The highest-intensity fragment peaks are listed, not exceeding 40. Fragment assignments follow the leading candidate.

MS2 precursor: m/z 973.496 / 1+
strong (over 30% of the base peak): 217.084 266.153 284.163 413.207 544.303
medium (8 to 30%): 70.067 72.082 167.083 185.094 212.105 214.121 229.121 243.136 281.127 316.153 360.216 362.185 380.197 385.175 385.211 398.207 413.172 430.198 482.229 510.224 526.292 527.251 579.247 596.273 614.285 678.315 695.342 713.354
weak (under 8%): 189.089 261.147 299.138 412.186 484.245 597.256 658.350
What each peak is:
y5: 544.303
internal PSVE: 413.207
b2: 217.084
internal PSV-H2O: 266.153
internal PSV: 284.163
b4: 430.198
b3: 316.153
internal VN: 214.121
internal NPS-H2O: 281.127
P immonium: 70.067
internal PS: 185.094
b5: 527.251
internal EV: 229.121
b7-H2O: 695.342
V immonium: 72.082
b6-H2O: 596.273
internal NP: 212.105
internal PS-H2O: 167.083
y5-H2O: 526.292
b7: 713.354
b5-NH3: 510.224
y3: 360.216
y2-H2O: 243.136
internal VNPS: 398.207
b6: 614.285
b4-NH3: 413.172
b6-NH3: 597.256
a2: 189.089
b4-H2O: 412.186
y2: 261.147
y6: 658.350
internal NPS: 299.138
Matches: {"SEVNPSVEL": "99%"}
Mods: none
Monoisotopic mass: 972.4764 Da
Cleavages seen: 6 of 8
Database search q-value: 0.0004
Protein's organism: Homo sapiens
Order not shown by the fragments: S1-E2, E8-L9

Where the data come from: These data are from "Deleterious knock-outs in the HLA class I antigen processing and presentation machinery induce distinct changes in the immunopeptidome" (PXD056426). Species sampled: Homo sapiens. HLA-I complexes immunoprecipitated with cross-linked W6/32 antibody from 10^8 cells, C18 desalting, iRT spike-in; Easy-nLC 1200 with 450 mm C18 column, 120 min gradient, Q Exactive HF-X, DDA Top20 and DIA. Sample details: strain: HAP1; material: cultured cells; extract: HLA class I immunopeptides (W6/32 immunoprecipitation). There was no protease digestion in this experiment. The data were collected using HCD fragmentation.